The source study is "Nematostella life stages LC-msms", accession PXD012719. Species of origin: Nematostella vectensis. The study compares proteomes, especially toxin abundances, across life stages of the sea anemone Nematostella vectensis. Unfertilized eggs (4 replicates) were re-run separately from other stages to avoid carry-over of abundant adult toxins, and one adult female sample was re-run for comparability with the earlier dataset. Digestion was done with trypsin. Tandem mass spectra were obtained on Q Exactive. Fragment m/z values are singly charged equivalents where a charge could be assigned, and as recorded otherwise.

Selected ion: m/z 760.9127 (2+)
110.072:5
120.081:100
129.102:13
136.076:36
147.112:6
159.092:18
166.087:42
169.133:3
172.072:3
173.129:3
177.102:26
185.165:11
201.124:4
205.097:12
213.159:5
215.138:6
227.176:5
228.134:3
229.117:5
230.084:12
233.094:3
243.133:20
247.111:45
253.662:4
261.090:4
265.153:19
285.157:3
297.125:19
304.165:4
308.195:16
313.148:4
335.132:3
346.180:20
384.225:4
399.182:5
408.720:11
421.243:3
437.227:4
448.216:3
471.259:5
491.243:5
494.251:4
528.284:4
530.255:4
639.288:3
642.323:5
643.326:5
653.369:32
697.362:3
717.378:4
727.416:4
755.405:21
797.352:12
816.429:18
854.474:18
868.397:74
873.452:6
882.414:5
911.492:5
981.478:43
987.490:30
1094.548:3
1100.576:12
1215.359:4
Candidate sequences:
1) VM(+15.99)VPPLYGNIVGFV: firm
Mods: oxidation on M2
Calculated monoisotopic mass: 1519.8109 Da
Matched intensity: 44%
Backbone bonds with an ion: 8 of 13
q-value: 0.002
Source protein: FAS1 domain-containing protein (NEMVEDRAFT_v1g957, A7SGF8)
Position in protein: 143-156
Precursor neutral mass: 1519.811 Da
Cleavage: one end was not made by the enzyme
Residues whose order the peaks leave open: V1-M2, P4-L6, V11-G12, F13-V14
Peak identities: 120.081 [immonium F], 136.076 [immonium Y], 247.111 [b2], 265.153 [y2], 285.157 [GNI internal], 304.165 [y3-H2O], 308.195 [PPL internal], 335.132 [YGN internal], 346.180 [b3], 384.225 [GNIV internal], 421.243 [y4], 448.216 [LYGN internal], 471.259 [PPLY internal], 528.284 [PPLYG internal], 642.323 [PPLYGN internal], 653.369 [b6], 816.429 [b7], 873.452 [b8], 987.490 [b9], 1100.576 [b10]